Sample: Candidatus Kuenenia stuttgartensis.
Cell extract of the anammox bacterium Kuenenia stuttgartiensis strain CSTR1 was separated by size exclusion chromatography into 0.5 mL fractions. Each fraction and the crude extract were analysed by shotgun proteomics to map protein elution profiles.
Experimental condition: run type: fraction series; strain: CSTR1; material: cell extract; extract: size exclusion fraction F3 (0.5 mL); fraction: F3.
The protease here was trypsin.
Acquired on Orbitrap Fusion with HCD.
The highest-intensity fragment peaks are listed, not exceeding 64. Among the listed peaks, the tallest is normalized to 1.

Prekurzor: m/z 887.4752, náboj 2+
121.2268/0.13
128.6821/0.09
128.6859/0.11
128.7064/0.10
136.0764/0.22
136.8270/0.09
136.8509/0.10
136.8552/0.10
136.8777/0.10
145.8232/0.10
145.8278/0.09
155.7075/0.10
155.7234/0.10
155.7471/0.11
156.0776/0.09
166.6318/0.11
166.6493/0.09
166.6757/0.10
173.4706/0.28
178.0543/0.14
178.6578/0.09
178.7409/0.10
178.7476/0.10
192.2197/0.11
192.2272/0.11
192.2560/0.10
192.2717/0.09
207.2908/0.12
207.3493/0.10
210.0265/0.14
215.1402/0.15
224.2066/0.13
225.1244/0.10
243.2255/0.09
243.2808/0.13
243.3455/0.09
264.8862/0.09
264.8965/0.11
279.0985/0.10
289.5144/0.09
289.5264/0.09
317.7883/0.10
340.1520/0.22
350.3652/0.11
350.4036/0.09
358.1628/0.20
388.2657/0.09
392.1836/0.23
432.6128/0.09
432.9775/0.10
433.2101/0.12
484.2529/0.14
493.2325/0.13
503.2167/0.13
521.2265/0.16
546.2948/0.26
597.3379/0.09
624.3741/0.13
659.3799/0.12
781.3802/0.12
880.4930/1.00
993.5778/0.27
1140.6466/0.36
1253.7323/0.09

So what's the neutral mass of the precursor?
1772.936 Da, calculated as (m/z − 1.00728) × 2.

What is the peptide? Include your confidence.
1. EIDYLFLPSVINLTH (confident, 99%)

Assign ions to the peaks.
m/z 156.0776: y1
m/z 484.2529: y4
m/z 597.3379: y5
m/z 880.4930: y8
m/z 993.5778: y9
m/z 1140.6466: y10
m/z 1253.7323: y11
m/z 358.1628: b3
m/z 521.2265: b4
m/z 781.3802: b6
m/z 225.1244: b2-H2O
m/z 340.1520: b3-H2O
m/z 503.2167: b4-H2O
m/z 215.1402: a2
m/z 493.2325: a4
m/z 392.1836: internal-IDY
m/z 624.3741: internal-PSVINL
m/z 136.0764: immonium Y

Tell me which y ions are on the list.
y1, y4, y5, y8, y9, y10 and y11.

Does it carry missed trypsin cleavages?
Zero.

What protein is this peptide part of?
CoA activase (kuste2937, Q1Q104, Kuenenia stuttgartiensis), residues 745 to 759 (shared; other genes: 2).

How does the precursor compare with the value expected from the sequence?
Calculated m/z 887.4747 implies an error of +0.5 ppm.